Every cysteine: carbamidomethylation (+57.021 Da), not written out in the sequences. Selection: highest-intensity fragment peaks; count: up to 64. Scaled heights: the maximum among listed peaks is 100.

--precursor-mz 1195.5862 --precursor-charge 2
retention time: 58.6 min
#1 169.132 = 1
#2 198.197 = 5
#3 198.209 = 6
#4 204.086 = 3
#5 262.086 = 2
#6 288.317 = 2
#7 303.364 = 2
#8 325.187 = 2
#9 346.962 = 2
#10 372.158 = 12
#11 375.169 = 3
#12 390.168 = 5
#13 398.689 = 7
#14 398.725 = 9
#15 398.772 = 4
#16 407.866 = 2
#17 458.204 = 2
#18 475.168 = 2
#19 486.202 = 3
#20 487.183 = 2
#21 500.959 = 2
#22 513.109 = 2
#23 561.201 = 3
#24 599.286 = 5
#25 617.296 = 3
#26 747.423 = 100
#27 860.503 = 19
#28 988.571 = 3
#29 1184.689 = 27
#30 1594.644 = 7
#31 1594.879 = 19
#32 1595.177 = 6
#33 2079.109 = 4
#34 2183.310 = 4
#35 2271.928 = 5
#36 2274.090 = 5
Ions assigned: internal-M(ox)N = 262.086, internal-PVQ = 325.187, b3-H2O = 372.158, internal-IM(ox)N = 375.169, b3 = 390.168, internal-TEDE = 475.168, b4-H2O = 486.202, b4-NH3 = 487.183, b5-H2O = 599.286, b5 = 617.296, y7 = 747.423, y8 = 860.503, y9 = 988.571, y11 = 1184.689
Suggested sequence: EIM(ox)NLDTEDEPVQIPSTTTLK 90%
Modifications: oxidation on M3 | Error: +0.3 ppm | Explained intensity: 65% | Bonds covered: 6 of 20 | Measured neutral mass: 2389.158 Da

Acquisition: Taxon: Schistosoma mansoni. Dissected worm fragments were sonicated, denatured with RapiGest, reduced, alkylated and trypsin-digested; 700 ng of peptides per run were separated over a 90 min gradient on a Q Exactive HF in positive mode with Top16 DDA. Recorded for this sample: material: esophageal fragment of adult worm; time: adult, 45 days after mouse infection. The digesting enzyme was trypsin. Instrument used: Q Exactive HF.